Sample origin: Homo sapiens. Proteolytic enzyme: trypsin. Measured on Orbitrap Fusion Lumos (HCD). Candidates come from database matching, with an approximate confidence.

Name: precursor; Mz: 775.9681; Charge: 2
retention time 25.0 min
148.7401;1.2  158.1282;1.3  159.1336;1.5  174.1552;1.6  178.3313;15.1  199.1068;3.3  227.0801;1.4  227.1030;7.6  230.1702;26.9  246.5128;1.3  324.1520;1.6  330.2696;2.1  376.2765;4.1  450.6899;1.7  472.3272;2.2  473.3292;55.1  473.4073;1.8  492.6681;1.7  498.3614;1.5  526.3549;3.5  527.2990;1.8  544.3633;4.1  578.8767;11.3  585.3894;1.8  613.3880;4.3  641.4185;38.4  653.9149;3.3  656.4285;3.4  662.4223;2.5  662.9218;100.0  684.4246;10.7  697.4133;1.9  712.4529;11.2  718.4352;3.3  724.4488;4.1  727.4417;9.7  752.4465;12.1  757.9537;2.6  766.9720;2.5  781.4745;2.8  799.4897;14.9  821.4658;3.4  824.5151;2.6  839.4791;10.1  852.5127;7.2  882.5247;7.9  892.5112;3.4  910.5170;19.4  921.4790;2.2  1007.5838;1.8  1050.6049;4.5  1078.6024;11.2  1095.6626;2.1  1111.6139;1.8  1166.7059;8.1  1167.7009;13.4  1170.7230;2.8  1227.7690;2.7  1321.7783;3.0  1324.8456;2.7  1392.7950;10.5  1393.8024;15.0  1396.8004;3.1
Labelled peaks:
y1+ 376.2765
y2+ 473.3292
y3+ 544.3633
y4+ 641.4185
y5+ 712.4529
y6+ 799.4897
y7++ 578.8767
y8+ 1227.7690
y9+ 1324.8456
y9++ 662.9218
y10++ 727.4417
b2+ 227.1030
b3+ 324.1520
b5+ 752.4465
b6+ 839.4791
b7+ 910.5170
b8+ 1007.5838
b9+ 1078.6024
y3-H2O+ 526.3549
y6-H2O+ 781.4745
y9-H2O++ 653.9149
y10-H2O++ 718.4352
b6-H2O+ 821.4658
b7-H2O+ 892.5112
a2+ 199.1068
a7+ 882.5247
parent-H2O++ 766.9720
internal-PAK(+229.16)S 613.3880
internal-PAK(+229.16)SA 684.4246
intact tag 230.1702
Proposed peptides:
1) PEPAK(+229.16)SAPAPK(+229.16), very high, 99%
Chemical formula: C65[13C]8H121N15[15N]2O19
Matched intensity: 75%
Bonds covered: 10 of 10
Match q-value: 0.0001
Measured neutral mass: 1549.922 Da
Stretches of unproven order: none